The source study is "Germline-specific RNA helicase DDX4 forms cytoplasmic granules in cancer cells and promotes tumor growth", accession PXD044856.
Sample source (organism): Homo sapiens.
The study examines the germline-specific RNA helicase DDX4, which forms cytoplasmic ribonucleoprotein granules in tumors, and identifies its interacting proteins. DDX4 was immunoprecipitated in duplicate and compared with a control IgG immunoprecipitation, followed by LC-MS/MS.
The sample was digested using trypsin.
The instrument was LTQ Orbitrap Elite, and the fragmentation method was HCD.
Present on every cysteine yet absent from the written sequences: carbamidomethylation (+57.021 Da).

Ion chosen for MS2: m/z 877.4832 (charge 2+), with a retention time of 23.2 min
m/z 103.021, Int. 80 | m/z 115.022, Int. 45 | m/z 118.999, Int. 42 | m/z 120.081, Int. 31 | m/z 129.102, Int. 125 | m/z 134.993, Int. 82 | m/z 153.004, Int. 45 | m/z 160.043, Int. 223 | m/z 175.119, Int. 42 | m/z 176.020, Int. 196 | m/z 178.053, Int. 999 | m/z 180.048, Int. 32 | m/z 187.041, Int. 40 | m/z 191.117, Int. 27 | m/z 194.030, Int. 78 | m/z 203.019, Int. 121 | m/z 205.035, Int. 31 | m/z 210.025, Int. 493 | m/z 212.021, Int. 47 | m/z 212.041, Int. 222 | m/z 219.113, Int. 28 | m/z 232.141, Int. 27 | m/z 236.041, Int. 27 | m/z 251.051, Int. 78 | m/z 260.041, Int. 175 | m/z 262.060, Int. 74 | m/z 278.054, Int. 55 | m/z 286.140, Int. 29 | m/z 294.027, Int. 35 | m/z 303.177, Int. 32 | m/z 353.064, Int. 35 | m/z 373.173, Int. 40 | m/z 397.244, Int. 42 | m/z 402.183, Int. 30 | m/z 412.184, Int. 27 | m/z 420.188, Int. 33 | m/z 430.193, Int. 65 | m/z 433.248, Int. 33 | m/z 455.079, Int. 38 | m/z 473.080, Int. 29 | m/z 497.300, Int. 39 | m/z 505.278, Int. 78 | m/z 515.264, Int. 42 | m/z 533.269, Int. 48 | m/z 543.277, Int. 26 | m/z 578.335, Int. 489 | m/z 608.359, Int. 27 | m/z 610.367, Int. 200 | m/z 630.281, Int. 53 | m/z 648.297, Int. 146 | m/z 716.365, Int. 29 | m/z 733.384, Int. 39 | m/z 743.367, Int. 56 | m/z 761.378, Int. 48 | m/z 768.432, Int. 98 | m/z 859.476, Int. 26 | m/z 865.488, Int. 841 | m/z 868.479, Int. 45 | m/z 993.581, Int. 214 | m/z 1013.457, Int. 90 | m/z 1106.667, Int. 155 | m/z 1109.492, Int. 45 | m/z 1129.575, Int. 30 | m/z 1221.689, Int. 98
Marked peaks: 175.119 [y1], 232.141 [y2], 303.177 [y3], 610.367 [y6], 768.432 [y8], 865.488 [y9], 433.248 [y9 2+], 993.581 [y10], 497.300 [y10 2+], 1106.667 [y11], 1221.689 [y12], 219.113 [b2], 420.188 [b5], 533.269 [b6], 648.297 [b7], 761.378 [b8], 515.264 [b6-H2O], 630.281 [b7-H2O], 743.367 [b8-H2O], 191.117 [a2], 505.278 [a6], 733.384 [a8], 868.479 [precursor-H2O 2+], 286.140 [internal GID], 373.173 [internal SGID], 120.081 [imm. F]
Potential peptides:
1. AFGSGIDIKPGTPPIAGR: 0.99
Modified residues: none
Molecular formula: C79H128N22O23
Calculated monoisotopic mass: 1752.9523 Da
Mass error: -0.2 ppm
Measured neutral mass: 1752.952 Da